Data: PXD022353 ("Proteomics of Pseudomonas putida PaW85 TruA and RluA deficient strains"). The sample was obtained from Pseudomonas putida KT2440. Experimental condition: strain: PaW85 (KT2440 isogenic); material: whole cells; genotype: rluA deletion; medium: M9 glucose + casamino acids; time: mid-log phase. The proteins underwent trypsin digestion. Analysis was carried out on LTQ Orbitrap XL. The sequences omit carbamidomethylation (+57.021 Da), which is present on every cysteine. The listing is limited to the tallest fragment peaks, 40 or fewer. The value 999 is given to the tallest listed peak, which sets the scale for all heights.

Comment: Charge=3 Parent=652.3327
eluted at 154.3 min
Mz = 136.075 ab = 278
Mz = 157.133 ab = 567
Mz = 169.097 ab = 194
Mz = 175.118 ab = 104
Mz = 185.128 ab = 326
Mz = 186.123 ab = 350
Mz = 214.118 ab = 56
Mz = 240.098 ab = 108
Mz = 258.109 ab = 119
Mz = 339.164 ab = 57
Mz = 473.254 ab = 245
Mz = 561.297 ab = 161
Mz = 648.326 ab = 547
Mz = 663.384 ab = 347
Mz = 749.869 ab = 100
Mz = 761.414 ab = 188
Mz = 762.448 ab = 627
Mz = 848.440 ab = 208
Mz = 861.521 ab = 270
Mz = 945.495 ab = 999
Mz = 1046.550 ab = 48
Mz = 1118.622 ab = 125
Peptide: NVTQGFYVTPSLSGETVR
ID confidence: 0.90
Error: -1.7 ppm
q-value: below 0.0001
Peak labels: immonium Y = 136.08, y1 = 175.12, a2 = 186.12, b2 = 214.12, y9++ = 473.25, y5 = 561.30, y6 = 648.33, y7 = 761.41, y8 = 848.44, y9 = 945.50, y10 = 1046.55
Probable co-eluting peptide: AIEQVVFQQIK [z=2] - b2 = 185.13, y5 = 663.38, y6 = 762.45, y7 = 861.52, y9 = 1118.62